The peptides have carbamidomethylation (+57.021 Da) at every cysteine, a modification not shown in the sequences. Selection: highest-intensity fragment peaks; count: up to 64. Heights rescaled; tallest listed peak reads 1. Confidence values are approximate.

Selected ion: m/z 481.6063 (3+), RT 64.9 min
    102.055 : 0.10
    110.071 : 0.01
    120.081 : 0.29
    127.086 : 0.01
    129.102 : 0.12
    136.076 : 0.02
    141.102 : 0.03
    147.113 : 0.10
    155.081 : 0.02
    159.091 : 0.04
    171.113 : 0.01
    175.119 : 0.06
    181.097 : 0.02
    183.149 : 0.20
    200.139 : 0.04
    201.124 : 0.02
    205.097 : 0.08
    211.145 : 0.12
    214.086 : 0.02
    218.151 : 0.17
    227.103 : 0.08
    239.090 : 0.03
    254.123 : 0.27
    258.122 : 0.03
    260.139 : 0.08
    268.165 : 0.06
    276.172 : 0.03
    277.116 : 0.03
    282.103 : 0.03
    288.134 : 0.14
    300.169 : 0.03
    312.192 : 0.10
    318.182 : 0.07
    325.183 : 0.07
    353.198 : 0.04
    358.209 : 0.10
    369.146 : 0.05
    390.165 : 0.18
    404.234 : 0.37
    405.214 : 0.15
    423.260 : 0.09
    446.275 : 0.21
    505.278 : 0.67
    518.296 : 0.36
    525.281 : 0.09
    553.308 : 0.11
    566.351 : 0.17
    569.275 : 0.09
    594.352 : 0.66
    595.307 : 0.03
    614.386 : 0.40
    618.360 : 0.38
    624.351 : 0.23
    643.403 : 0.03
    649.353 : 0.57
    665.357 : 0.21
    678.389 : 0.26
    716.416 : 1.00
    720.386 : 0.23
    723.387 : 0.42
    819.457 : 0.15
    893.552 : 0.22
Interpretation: LWAPGVVAPEYLK
Certainty: almost certain
PTMs: none
Formula: C71H107N15O17
Intensity explained: 21%
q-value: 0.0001
Neutral mass: 1441.797 Da
Identified fragments:
* 102.055 = imm(E)
* 129.102 = y1-H2O
* 136.076 = imm(Y)
* 147.113 = y1
* 159.091 = imm(W)
* 300.169 = b2
* 325.183 = y5^2+
* 353.198 = b3-H2O
* 423.260 = y3
* 525.281 = b5
* 624.351 = b6
* 649.353 = y5
* 665.357 = y12^2+
* 720.386 = y6
* 819.457 = y7

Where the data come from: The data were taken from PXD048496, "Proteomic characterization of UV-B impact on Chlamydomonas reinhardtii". Organism: Chlamydomonas reinhardtii. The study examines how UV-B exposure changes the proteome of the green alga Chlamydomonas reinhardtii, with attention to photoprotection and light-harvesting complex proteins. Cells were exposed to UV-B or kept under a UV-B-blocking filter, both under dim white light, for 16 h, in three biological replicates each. Sample details: material: cells, membrane-enriched pellet; treatment: control (UV-B blocked); time: 16 h; medium: High Salt Medium. The digestion used trypsin. Tandem mass spectra were obtained on Q Exactive HF.